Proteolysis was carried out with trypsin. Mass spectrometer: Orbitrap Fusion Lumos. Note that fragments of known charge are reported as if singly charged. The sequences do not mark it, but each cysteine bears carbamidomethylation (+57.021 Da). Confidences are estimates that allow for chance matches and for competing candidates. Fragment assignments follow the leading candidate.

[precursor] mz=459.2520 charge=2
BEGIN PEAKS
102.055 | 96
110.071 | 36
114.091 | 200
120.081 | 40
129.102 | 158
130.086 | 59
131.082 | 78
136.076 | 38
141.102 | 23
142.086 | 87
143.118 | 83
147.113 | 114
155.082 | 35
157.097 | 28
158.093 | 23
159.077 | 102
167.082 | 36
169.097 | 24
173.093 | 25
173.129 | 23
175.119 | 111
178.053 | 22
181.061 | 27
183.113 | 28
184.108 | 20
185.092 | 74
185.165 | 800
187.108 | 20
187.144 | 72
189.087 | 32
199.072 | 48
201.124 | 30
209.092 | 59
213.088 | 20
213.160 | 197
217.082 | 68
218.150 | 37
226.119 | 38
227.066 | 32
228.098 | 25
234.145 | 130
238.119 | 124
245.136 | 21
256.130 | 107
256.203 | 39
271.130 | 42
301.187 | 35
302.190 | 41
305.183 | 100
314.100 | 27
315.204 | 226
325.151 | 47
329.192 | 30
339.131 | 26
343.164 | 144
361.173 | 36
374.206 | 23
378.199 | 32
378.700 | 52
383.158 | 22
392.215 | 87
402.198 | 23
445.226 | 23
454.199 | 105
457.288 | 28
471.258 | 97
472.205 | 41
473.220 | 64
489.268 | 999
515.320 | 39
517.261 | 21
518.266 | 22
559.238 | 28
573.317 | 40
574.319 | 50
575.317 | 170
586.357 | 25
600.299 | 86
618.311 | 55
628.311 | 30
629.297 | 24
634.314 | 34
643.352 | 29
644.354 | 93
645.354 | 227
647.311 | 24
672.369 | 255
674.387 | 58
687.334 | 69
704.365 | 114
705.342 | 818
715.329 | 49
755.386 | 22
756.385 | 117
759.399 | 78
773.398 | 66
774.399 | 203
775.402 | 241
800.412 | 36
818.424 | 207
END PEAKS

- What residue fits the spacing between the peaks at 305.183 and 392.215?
  Delta = 87.032; match: serine (S) (residue mass 87.032).

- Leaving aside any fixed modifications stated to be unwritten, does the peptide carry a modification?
  No.

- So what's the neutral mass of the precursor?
  It is 916.489 Da, since (m/z − 1.00728) × 2 gives that value.

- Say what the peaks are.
  489.268 y5; 705.342 y7; 185.165 a2; 818.424 y8; 213.160 b2; 129.102 y1-H2O; 343.164 internal-PSAS; 234.145 y2; 238.119 internal-PSA-H2O; 147.113 y1; 256.130 internal-PSA; 159.077 internal-SA; 305.183 y3; 471.258 y5-H2O; 102.055 immonium E; 392.215 y4; 600.299 y6-H2O; 131.082 internal-SA-CO; 185.092 internal-PS; 687.334 y7-H2O; 217.082 internal-SE; 130.086 y1-NH3; 618.311 y6; 199.072 internal-SE-H2O; 167.082 internal-PS-H2O; 800.412 y8-H2O; 189.087 internal-SE-CO; 201.124 internal-LS; 183.113 internal-LS-H2O; 157.097 internal-PS-CO; 374.206 y4-H2O; 173.129 internal-LS-CO; 245.136 y5++

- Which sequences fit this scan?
  VLSEPSASK, almost certain

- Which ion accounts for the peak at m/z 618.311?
  That peak, m/z 618.311, is y6: the last 6 residues (EPSASK), charge 1+.

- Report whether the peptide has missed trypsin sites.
  No site was missed.